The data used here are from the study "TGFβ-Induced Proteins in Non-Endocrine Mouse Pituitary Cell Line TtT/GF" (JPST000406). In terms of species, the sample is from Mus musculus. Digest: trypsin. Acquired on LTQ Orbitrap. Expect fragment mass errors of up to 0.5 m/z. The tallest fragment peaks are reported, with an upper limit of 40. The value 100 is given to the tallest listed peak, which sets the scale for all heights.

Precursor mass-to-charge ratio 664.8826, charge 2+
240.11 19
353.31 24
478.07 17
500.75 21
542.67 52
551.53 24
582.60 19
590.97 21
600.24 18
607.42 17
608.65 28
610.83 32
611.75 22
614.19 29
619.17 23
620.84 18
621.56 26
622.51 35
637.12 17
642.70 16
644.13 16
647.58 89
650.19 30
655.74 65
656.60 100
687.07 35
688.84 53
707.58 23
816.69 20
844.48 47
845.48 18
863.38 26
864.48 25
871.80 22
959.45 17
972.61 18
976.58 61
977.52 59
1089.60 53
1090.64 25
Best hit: LNEQHQLILSK[+6.0201] 0.99
Chemical formula: C52[13C]6H99N17O18 | Theoretical neutral mass: 1327.7555 Da | Precursor error: -3.7 ppm | Matched intensity: 38% | Backbone bonds with an ion: 8 of 10 | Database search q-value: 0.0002 | Protein: Stromal membrane-associated protein 1 (Smap1, Q91VZ6) | Location: 13-23 | Protein's organism: Mus musculus | Stretches of unproven order: Q6-L7, S10-K11
Assignments: 655.74 [prec-H2O^2]; 976.58 [b8]; 1089.60 [b9]; 844.48 [y7]; 622.51 [b5]; 608.65 [y10^2]; 863.38 [b7]; 1090.64 [b9 M+1]; 353.31 [y3]; 551.53 [y9^2]; 707.58 [y6]; 240.11 [y2]; 972.61 [y8]; 478.07 [y8-H2O^2]; 959.45 [b8-NH3]